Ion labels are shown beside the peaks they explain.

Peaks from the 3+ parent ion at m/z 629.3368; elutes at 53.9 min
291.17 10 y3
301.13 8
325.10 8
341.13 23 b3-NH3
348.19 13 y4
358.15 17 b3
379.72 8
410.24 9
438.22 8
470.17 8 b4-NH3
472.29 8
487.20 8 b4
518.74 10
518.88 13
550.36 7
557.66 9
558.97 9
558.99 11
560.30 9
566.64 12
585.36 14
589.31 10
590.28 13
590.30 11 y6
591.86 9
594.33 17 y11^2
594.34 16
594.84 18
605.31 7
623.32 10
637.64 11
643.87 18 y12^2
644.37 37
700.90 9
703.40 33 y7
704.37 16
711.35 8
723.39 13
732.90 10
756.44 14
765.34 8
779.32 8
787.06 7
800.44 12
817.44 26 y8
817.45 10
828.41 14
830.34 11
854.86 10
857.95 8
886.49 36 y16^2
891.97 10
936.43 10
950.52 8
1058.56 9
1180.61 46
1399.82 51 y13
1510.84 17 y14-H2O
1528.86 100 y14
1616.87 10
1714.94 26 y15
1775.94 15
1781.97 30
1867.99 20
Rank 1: NGWEIVKEINLLEGSGK (firm)
Modified residues: none
Calculated mass: 1884.9945 Da
Mass error: -3.2 ppm
Intensity explained: 41%
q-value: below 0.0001
Protein: Aerolysin family beta-barrel pore-forming toxin (D1632_08630, A0A3M7LCF7)
Residues: 47-63
Neutral mass: 1884.989 Da
Residues whose order the peaks leave open: K7-I9, L12-E13, S15-K17

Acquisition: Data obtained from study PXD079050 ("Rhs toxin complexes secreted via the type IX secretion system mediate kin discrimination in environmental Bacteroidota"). Sample: Chryseobacterium nematophagum. Sample details: material: culture supernatant (secreted proteins); time: overnight culture; extract: TCA precipitation. For digestion, trypsin was used. The peptides were measured on timsTOF HT.